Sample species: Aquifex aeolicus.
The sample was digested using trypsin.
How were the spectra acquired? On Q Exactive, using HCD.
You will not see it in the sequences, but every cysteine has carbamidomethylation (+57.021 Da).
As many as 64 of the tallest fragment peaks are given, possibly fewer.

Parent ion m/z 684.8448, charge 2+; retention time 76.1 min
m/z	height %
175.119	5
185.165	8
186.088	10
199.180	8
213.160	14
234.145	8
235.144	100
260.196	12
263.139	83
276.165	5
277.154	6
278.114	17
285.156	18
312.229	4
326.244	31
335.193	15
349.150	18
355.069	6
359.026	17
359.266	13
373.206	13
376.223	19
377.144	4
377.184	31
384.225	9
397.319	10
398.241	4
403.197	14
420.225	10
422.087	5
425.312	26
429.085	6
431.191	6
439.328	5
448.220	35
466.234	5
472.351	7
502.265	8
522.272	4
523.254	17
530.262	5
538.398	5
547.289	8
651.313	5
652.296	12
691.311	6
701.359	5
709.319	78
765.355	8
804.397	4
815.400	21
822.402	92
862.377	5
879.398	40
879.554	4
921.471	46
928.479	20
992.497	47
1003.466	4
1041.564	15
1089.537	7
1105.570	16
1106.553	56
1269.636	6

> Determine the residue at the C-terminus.
Lysine, K.

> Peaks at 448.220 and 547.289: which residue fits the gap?
The observed gap, 99.069, agrees with the residue mass of valine (V), 99.068.

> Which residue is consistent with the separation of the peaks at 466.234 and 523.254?
A residue mass of 57.021, that of glycine (G), matches the observed gap of 57.020.

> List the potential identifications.
VYNAVLGEGMTSK
Posterior probability: 99%

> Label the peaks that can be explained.
185.165  int. VL-CO
186.088  int. NA
213.160  int. VL
234.145  y2
235.144  a2
263.139  b2
278.114  int. YN
285.156  int. NAV
335.193  y3
349.150  int. YNA
377.184  b3
398.241  int. NAVL
403.197  y8-NH3^2+
420.225  a4
431.191  b4-NH3
448.220  b4
466.234  y4
523.254  y5
530.262  b5-NH3
547.289  b5
652.296  y6
691.311  y7-H2O
709.319  y7
804.397  y8-H2O
822.402  y8
921.471  y9
992.497  y10
1089.537  y11-NH3
1106.553  y11
Apparently also in the isolation window: VYLINNEM(ox)VTR [z=2] - y1 175.119, y2 276.165, b3 376.223, y4 522.272, y5 651.313, y6 765.355, y7 879.398, y9 1105.570